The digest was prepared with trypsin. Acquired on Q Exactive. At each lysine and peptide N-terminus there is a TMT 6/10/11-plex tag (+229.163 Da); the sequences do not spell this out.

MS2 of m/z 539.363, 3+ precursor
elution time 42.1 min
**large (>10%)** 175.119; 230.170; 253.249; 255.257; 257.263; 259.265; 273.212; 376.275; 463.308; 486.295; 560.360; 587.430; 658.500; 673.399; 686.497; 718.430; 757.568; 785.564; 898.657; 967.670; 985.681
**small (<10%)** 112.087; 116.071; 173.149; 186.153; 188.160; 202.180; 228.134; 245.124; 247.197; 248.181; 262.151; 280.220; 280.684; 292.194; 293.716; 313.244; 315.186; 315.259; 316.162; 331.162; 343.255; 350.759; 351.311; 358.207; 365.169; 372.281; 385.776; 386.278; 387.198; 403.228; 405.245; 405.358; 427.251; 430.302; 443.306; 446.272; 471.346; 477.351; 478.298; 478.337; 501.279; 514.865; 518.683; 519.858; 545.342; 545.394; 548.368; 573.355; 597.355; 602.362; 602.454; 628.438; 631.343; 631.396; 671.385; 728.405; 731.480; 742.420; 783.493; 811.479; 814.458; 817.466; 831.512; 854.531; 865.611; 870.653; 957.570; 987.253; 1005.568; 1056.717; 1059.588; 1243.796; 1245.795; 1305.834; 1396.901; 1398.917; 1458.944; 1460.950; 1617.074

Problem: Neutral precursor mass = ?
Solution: 1615.067 Da, i.e. (m/z − 1.00728) × 3.

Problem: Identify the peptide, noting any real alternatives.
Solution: {"KVVISAPSK": 0.99}

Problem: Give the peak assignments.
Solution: 230.170 is cleaved tag; 280.684 is y3²⁺; 376.275 is y1; 463.308 is y2; 519.858 is b6-H2O²⁺; 560.360 is y3; 587.430 is b1; 631.396 is y4; 658.500 is a2; 686.497 is b2; 718.430 is y5; 757.568 is a3; 785.564 is b3; 831.512 is y6; 870.653 is a4; 898.657 is b4; 967.670 is b5-H2O; 985.681 is b5; 1056.717 is b6

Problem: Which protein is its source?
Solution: glyceraldehyde-3-phosphate dehydrogenase (phosphorylating) (GapC1, A0A1S6R6N4), residues 20 to 28 (other genes whose proteins hold it: 2).

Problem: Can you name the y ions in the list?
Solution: y1, y2, y3, y4, y5 and y6.